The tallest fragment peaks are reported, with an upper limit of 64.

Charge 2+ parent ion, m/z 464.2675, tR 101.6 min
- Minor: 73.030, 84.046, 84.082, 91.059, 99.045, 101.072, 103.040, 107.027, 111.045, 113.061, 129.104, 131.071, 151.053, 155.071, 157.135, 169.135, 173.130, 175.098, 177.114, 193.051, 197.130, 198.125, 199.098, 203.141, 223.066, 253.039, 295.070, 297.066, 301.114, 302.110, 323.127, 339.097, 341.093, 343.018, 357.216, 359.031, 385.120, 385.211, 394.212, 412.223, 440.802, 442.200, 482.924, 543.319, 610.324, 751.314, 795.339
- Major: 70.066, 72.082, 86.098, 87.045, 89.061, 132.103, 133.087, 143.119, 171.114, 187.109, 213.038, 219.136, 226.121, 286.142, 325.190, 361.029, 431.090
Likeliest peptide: GLDVPQVSL
Estimated confidence: 99%
Chemical formula: C41H70N10O14
Calculated mass: 926.5073 Da
Bonds covered: 6 of 8
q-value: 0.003
Source protein: Eukaryotic initiation factor 4A-III (EIF4A3, P38919)
Protein positions: 340-348
Protein's organism: Homo sapiens
Neutral mass: 926.520 Da
Order not shown by the fragments: G1-L2, P5-Q6
Ions assigned:
70.066 Imm-P
72.082 Imm-V
84.046 Imm-Q-NH3
86.098 Imm-L/I
101.072 Imm-Q
132.103 y1
143.119 a2
171.114 b2
219.136 y2
286.142 b3
325.190 internal-VPQ
357.216 a4
385.211 b4
412.223 internal-PQVS
543.319 y5
610.324 b6

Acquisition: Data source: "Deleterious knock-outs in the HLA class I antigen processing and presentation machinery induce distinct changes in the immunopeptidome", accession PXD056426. The sample was prepared from Homo sapiens. Experimental condition: strain: HAP1; material: cultured cells; extract: HLA class I immunopeptides (W6/32 immunoprecipitation). The peptides were measured without protease digestion. Fragmentation was carried out by HCD, with Q Exactive HF as the instrument.